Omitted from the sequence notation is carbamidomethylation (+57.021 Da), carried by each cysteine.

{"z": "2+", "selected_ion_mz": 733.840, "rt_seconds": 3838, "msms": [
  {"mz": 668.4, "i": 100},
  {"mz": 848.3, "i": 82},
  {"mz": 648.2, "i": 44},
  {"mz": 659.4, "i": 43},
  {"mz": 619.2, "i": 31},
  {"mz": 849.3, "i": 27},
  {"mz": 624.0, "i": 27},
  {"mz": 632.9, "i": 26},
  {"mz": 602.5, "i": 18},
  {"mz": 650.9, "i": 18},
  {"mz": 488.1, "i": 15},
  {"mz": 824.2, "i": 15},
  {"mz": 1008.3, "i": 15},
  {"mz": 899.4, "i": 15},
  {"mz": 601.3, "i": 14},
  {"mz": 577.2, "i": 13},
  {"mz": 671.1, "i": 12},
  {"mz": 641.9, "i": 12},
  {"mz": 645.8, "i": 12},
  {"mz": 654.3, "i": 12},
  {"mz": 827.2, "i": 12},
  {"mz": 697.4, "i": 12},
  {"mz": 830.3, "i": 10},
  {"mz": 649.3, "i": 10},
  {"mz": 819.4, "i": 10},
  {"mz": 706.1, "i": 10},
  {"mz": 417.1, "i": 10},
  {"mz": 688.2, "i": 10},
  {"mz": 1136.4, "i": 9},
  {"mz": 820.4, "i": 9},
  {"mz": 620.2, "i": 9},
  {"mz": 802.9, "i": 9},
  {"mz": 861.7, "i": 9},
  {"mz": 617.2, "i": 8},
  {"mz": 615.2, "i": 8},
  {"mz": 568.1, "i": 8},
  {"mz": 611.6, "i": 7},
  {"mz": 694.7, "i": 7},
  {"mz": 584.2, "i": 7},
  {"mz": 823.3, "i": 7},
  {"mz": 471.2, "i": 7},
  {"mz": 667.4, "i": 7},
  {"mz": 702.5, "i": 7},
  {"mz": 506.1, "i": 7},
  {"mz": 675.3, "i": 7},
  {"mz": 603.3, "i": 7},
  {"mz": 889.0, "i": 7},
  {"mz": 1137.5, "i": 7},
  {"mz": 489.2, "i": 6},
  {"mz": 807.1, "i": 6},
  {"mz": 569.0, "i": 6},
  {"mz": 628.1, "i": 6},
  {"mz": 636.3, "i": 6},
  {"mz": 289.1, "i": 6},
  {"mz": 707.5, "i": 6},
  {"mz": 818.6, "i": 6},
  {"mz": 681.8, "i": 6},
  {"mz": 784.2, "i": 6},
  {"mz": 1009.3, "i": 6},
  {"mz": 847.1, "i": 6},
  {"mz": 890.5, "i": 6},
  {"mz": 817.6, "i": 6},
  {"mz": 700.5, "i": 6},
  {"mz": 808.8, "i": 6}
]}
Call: DM[+15.9949]SRAASICQQAI
Confidence: 99%
Modifications: oxidation on M2
Monoisotopic mass: 1465.6653 Da
Explained intensity: 55%
Bonds covered: 8 of 12
Organism: Schizosaccharomyces pombe
Precursor neutral mass: 1465.665 Da
Explained peaks: 488.1 is b4-H2O, 506.1 is b4, 577.2 is b5, 601.3 is y5-H2O, 619.2 is y5, 620.2 is y5 iso1, 632.9 is b11++, 648.2 is b6, 649.3 is b6 iso1, 659.4 is b12-H2O++, 668.4 is b12++, 819.4 is y7, 830.3 is b8-H2O, 848.3 is b8, 849.3 is b8 iso1, 890.5 is y8, 1008.3 is b9, 1009.3 is b9 iso1, 1136.4 is b10, 1137.5 is b10 iso1

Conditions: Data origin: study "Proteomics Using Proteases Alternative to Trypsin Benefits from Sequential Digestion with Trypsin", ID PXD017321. This one is from Schizosaccharomyces pombe OY26. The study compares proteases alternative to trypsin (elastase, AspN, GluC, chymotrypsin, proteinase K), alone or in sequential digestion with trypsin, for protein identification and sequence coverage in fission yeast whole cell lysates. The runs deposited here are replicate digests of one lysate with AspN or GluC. Sample conditions: strain: oy26; material: whole cell lysate; extract: in-gel digest with AspN. The proteins underwent Asp-N digestion. Fragmentation: CID; instrument: LTQ Orbitrap Elite. Low-resolution MS/MS; allow 0.5 m/z on fragment masses.